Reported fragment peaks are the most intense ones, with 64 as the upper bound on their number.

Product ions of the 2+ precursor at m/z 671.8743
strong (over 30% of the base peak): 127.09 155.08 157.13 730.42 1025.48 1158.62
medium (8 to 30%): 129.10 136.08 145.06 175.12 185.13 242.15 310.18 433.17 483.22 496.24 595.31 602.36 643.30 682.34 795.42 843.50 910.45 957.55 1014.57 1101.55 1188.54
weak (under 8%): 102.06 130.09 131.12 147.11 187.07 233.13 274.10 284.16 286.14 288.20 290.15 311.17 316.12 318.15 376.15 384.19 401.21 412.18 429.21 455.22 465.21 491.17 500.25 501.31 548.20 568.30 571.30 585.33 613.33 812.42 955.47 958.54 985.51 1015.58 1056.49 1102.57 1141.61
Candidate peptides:
  AIGSGNIGATNVLR (prob. 99%)
Modified residues: none; Molecular formula: C56H99N19O19; Calculated monoisotopic mass: 1341.7365 Da; Share of listed intensity explained: 40%; Cleavages seen: 10 of 13; Measured neutral mass: 1341.734 Da; Order not shown by the fragments: A1-I2, G8-A9, N11-V12
Peak identities:
int GS 145.06
a2 157.13
y1 175.12
b2 185.13
b3 242.15
y2 288.20
b4-H2O 311.17
b6-NH3 483.22
b6 500.25
y4 501.31
y12-NH3^2+ 571.30
y5-NH3 585.33
y5 602.36
b7 613.33
y7 730.42
y8 843.50
y9 957.55
y10 1014.57
y12 1158.62
Probably mixed in: GPYDDLSVGEYK (2+, m/z 671.81): y1 147.11, b2 155.08, y2 310.18, b3 318.15, b4 433.17, y4 496.24, b5 548.20, y5 595.31, y6 682.34, y7 795.42, y8 910.45, y9 1025.48, y10 1188.54

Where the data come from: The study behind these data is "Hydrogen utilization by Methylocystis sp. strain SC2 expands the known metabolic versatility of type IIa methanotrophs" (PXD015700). The sample comes from Methylocystis hydrogenophila. The sample: strain: SC2; material: cells. The protein sample was treated with trypsin for digestion. Which instrument? Q Exactive.